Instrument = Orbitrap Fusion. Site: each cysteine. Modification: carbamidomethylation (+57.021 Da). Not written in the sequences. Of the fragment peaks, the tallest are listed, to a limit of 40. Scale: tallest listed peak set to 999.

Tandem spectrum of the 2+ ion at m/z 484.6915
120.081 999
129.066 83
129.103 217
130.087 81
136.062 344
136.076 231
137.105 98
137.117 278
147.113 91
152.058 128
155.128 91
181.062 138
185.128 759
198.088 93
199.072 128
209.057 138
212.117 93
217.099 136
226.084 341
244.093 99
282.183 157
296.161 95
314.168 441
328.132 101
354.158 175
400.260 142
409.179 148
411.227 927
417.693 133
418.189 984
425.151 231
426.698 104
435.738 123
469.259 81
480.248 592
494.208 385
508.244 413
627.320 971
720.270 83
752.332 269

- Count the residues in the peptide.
  The peptide has 7 residues.

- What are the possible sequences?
  ENFS(ph)PER(+10) - very high, 99%

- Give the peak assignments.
  immonium F 120.081; y1 185.128; b2-H2O 226.084; b2 244.093; y2-H2O 296.161; y2 314.168; y3 411.227; y4-H3PO4 480.248; y5-H3PO4 627.320

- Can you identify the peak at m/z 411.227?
  The peak at m/z 411.227 comes from y3, that is, the last 3 residues (PER), charge 1+.

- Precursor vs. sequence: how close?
  The theoretical value, m/z 484.6911, yields a relative error of +0.9 ppm.

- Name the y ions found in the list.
  y1, y2 and y3.